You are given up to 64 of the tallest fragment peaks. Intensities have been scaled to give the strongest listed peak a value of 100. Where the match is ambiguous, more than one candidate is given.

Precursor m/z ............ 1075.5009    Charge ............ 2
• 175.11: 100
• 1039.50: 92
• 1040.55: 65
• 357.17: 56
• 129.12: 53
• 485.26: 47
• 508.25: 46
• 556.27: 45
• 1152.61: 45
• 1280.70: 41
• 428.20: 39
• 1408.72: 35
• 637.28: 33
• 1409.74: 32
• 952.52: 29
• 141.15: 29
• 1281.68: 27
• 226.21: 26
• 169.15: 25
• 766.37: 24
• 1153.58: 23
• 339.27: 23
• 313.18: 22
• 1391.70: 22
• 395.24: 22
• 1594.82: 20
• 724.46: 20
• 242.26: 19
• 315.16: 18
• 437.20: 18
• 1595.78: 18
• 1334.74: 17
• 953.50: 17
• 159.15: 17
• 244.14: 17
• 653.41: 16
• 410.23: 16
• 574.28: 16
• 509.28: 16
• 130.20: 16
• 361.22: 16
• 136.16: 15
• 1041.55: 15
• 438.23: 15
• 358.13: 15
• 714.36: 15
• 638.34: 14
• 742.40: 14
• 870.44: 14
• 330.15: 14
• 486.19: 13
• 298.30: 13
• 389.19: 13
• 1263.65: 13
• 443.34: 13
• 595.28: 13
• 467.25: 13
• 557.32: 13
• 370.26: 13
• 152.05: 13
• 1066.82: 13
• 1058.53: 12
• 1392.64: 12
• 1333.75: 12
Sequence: APGSDKWQQISWEEAFDR
Reliability: 0.99
Mass error: +0.4 ppm
Bond coverage: 15 of 17
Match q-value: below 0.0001
From protein: Formate dehydrogenase-O major subunit (fdoG, P32176)
Organism: Escherichia coli
Order not shown by the fragments: A1-P2, F16-D17
Assignments:
175.11,y1 +R
437.20,y3 +FD
508.25,y4 +A
637.28,y5 +E
766.37,y6 +E
952.52,y7 +W
1039.50,y8 +S
1152.61,y9 +I
1280.70,y10 +Q
1408.72,y11 +Q
1594.82,y12 +W
169.15,b2 +AP
226.21,b3 +G
313.18,b4 +S
428.20,b5 +D
556.27,b6 +K
742.40,b7 +W
870.44,b8 +Q
1263.65,y10-NH3
1391.70,y11-NH3
410.23,b5-H2O
724.46,b7-H2O
141.15,a2
714.36,a7
1066.82,prec-H2O^2
159.15,imm. W
509.28,y4 isotope
557.32,b6 isotope
638.34,y5 isotope
953.50,y7 isotope
1040.55,y8 isotope
1153.58,y9 isotope
1281.68,y10 isotope
1392.64,y11-NH3 isotope
1409.74,y11 isotope
1595.78,y12 isotope

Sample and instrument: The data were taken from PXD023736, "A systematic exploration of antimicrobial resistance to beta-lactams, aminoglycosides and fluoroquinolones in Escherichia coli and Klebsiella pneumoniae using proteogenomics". Origin (species): Escherichia coli. The sample: material: cell pellet; medium: Mueller-Hinton II broth; time: overnight culture. Cleaved with trypsin. Mass spectrometer Orbitrap Fusion Lumos, fragmentation HCD. MS2 resolution: low (0.5 m/z tolerance).